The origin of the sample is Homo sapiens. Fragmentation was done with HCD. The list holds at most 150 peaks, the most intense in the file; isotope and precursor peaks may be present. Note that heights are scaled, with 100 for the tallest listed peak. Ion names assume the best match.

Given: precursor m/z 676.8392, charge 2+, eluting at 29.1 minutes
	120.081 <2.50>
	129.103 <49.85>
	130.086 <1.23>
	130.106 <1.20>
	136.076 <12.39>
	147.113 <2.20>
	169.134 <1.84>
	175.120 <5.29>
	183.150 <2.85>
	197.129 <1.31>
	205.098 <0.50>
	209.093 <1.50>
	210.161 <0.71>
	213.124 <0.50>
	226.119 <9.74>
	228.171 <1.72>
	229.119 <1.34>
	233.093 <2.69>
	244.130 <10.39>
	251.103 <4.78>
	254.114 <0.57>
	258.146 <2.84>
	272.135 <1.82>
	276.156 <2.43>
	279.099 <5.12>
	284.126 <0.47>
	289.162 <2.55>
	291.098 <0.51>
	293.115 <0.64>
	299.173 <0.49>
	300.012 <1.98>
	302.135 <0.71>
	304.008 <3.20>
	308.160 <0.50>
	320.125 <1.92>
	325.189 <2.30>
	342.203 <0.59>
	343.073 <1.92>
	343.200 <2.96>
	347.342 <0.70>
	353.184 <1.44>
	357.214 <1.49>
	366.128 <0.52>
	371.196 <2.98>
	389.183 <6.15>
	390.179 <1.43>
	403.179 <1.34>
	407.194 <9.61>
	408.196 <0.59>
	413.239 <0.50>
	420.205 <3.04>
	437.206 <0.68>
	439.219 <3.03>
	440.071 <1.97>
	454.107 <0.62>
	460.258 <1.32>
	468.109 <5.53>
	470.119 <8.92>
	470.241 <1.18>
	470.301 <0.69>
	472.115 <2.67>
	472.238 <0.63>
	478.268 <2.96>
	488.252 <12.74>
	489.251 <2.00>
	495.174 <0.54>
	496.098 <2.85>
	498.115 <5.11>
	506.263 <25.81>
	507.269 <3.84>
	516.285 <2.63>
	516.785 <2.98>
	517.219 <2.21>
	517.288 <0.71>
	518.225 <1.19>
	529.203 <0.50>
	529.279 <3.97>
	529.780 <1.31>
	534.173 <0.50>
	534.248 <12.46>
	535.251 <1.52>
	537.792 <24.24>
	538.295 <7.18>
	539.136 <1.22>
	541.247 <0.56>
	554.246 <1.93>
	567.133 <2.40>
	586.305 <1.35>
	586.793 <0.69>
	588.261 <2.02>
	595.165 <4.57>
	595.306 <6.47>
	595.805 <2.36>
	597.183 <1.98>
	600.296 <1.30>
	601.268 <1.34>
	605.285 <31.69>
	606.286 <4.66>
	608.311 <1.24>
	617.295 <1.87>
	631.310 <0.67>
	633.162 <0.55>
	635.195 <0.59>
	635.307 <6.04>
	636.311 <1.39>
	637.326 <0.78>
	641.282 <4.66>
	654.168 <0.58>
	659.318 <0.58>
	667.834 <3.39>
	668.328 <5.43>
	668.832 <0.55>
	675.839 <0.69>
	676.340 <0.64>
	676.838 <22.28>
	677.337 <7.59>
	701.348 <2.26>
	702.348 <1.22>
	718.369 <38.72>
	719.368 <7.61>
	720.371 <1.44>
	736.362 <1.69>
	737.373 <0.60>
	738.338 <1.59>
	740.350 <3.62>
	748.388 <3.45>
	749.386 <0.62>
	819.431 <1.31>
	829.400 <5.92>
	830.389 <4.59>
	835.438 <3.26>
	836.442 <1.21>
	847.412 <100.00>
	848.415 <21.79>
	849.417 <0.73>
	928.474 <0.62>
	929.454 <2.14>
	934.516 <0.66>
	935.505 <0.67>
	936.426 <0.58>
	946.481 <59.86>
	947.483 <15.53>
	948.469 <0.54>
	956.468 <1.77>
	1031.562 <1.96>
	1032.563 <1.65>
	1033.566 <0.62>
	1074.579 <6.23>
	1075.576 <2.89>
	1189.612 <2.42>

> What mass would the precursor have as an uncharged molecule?
Multiplying (m/z − 1.00728) by 2 gives a neutral mass of 1351.664 Da.

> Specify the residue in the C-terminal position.
R, that is, arginine.

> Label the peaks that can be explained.
175.120 [y1], 289.162 [y2], 420.205 [y3], 534.248 [y4], 605.285 [y5], 718.369 [y6], 847.412 [y7], 946.481 [y8], 1074.579 [y9], 537.792 [y9^2+], 1189.612 [y10], 595.306 [y10^2+], 279.099 [b2], 407.194 [b3], 506.263 [b4], 635.307 [b5], 748.388 [b6], 819.431 [b7], 272.135 [y2-NH3], 403.179 [y3-NH3], 517.219 [y4-NH3], 588.261 [y5-NH3], 701.348 [y6-NH3], 829.400 [y7-H2O], 830.389 [y7-NH3], 928.474 [y8-H2O], 929.454 [y8-NH3], 529.279 [y9-NH3^2+], 586.305 [y10-H2O^2+], 586.793 [y10-NH3^2+], 389.183 [b3-H2O], 488.252 [b4-H2O], 617.295 [b5-H2O], 251.103 [a2], 478.268 [a4], 667.834 [prec-H2O^2+], 668.328 [prec-NH3^2+], 676.838 [prec^2+], 228.171 [int. KV], 229.119 [int. VE], 244.130 [int. DK], 299.173 [int. LAN], 342.203 [int. VEL], 343.200 [int. DKV], 357.214 [int. KVE], 413.239 [int. VELA], 470.301 [int. KVEL], 136.076 [imm(Y)], 408.196 [b3 13C], 507.269 [b4 13C], 518.225 [y4-NH3 13C], 529.780 [y9-NH3^2+ 13C], 535.251 [y4 13C], 538.295 [y9^2+ 13C], 595.805 [y10^2+ 13C], 606.286 [y5 13C], 636.311 [b5 13C], 668.832 [prec-NH3^2+ 13C], 677.337 [prec^2+ 13C], 702.348 [y6-NH3 13C], 719.368 [y6 13C], 720.371 [y6 13C2], 749.386 [b6 13C], 848.415 [y7 13C], 849.417 [y7 13C2], 947.483 [y8 13C], 1075.576 [y9 13C]

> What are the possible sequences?
YDKVELANMNR, probability 99%

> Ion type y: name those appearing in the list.
y1, y2, y3, y4, y5, y6, y7, y8, y9 and y10.